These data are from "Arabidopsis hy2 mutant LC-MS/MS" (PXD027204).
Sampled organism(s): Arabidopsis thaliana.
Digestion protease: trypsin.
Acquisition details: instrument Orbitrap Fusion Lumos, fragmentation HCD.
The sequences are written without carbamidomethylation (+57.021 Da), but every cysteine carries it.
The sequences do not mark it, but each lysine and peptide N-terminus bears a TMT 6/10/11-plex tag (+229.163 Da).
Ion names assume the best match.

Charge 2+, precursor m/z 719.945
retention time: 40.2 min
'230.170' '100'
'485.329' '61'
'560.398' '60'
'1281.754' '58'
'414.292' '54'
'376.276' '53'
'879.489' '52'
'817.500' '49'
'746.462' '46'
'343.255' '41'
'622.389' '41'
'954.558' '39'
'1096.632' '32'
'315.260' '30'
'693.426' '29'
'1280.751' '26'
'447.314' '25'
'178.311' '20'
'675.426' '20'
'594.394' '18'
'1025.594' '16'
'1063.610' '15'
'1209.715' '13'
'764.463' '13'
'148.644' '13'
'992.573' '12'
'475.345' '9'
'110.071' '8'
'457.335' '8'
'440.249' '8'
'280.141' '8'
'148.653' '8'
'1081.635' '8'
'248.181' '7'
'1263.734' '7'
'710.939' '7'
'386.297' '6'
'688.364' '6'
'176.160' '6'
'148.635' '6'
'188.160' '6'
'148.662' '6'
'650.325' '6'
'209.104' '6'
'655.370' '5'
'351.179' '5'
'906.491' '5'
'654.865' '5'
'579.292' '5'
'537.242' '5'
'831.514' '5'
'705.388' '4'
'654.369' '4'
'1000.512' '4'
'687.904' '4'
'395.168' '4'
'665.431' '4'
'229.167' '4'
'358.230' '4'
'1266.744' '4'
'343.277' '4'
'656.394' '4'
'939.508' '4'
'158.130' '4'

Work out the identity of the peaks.
m/z 376.276: y1 +K
m/z 447.314: y2 +A
m/z 560.398: y3 +L
m/z 675.426: y4 +D
m/z 746.462: y5 +A
m/z 817.500: y6 +A
m/z 954.558: y7 +H
m/z 1025.594: y8 +A
m/z 1096.632: y9 +A
m/z 343.255: b1 +I
m/z 414.292: b2 +A
m/z 485.329: b3 +A
m/z 622.389: b4 +H
m/z 693.426: b5 +A
m/z 764.463: b6 +A
m/z 879.489: b7 +D
m/z 440.249: b7^2
m/z 992.573: b8 +L
m/z 1063.610: b9 +A
m/z 315.260: a1
m/z 386.297: a2
m/z 457.335: a3
m/z 594.394: a4
m/z 665.431: a5
m/z 710.939: prec-18^2
m/z 209.104: int AH
m/z 280.141: int AAH
m/z 351.179: int AAHA
m/z 395.168: int HAAD
m/z 110.071: imm H
m/z 230.170: whole tag

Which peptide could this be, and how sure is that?
IAAHAADLAK
Posterior probability: 0.99
Alternatives: nothing close

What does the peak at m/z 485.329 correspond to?
At m/z 485.329 the ion is b3, which denotes the first 3 residues (IAA), charge 1+.

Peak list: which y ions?
y1, y2, y3, y4, y5, y6, y7, y8 and y9.